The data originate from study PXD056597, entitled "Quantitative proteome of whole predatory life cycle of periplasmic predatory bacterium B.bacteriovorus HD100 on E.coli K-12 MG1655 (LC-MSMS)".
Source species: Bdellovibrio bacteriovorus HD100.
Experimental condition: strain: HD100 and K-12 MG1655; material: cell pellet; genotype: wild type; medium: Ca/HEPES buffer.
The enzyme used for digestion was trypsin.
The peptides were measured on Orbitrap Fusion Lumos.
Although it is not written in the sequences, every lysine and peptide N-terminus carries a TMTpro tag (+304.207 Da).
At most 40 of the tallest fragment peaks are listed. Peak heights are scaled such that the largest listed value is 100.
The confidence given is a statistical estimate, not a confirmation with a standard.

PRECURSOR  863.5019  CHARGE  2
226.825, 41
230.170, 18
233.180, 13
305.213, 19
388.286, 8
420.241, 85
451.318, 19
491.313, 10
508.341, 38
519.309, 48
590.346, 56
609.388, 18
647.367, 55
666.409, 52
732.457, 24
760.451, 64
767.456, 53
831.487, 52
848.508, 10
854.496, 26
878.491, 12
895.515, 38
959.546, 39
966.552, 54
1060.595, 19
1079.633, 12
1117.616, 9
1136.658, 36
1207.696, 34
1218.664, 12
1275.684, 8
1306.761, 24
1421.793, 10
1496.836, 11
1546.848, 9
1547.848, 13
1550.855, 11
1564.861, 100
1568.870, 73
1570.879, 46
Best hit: DVAGLAQTGTGK
Reliability: firm, 99%
Other contenders: none in contention
Modifications: only the fixed ones | Molecular formula: C62[13C]14H130N16[15N]4O24 | Theoretical neutral mass: 1724.9918 Da | Error: -1.5 ppm | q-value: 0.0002 | Source protein: ATP-dependent RNA helicase (rhlB, Q6MHS8) | Protein's organism: Bdellovibrio bacteriovorus | Precursor neutral mass: 1724.989 Da | Stretches of unproven order: none
Ions assigned: 305.213 -> cleaved tag; 420.241 -> b_1; 451.318 -> y_1; 491.313 -> a_2; 508.341 -> y_2; 519.309 -> b_2; 590.346 -> b_3; 609.388 -> y_3; 647.367 -> b_4; 666.409 -> y_4; 732.457 -> a_5; 760.451 -> b_5; 767.456 -> y_5; 831.487 -> b_6; 854.496 -> prec-H2O^2; 878.491 -> y_6-NH3; 895.515 -> y_6; 959.546 -> b_7; 966.552 -> y_7; 1060.595 -> b_8; 1079.633 -> y_8; 1117.616 -> b_9; 1136.658 -> y_9; 1207.696 -> y_10; 1218.664 -> b_10; 1275.684 -> b_11; 1306.761 -> y_11